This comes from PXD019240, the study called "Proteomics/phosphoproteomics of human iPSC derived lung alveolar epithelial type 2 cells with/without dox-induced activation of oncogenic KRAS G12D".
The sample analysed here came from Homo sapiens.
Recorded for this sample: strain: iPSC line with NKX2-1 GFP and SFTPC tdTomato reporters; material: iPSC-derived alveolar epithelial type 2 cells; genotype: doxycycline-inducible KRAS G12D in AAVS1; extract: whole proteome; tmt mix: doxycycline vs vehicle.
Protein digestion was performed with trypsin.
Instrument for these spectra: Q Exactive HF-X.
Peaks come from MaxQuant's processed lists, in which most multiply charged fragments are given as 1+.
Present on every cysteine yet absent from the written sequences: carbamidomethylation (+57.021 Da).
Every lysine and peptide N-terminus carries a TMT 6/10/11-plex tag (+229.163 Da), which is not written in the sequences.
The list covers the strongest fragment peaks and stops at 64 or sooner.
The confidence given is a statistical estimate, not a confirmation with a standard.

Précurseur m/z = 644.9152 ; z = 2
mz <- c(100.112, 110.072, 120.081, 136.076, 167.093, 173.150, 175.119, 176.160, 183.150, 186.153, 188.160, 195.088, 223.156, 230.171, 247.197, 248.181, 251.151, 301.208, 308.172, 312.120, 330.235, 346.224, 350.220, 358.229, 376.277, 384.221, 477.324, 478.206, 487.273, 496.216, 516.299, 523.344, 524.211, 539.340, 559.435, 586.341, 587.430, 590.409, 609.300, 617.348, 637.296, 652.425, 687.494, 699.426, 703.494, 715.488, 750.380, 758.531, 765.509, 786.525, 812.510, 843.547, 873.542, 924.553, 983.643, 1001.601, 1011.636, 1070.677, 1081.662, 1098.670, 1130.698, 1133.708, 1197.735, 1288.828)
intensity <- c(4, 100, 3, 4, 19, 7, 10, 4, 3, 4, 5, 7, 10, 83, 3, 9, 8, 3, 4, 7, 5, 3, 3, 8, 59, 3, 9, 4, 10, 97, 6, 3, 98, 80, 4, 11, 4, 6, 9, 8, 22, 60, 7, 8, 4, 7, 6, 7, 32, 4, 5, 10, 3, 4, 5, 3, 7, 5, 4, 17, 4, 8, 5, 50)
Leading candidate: QEVIITK, 0.90
Modifications: only the fixed ones; Formula: C53[13C]8H107N11[15N]2O16; Precursor error: -0.7 ppm; Matched intensity: 26%; Source protein: Helicase-like transcription factor (HLTF, Q14527); Position in protein: 953-959; Organism: Homo sapiens
Interpreted peaks:
230.171	whole tag
330.235	a1+
358.229	b1+
376.277	y1+
477.324	y2+
487.273	b2+
586.341	b3+
590.409	y3+
699.426	b4+
703.494	y4+
812.510	b5+
1288.828	precursor+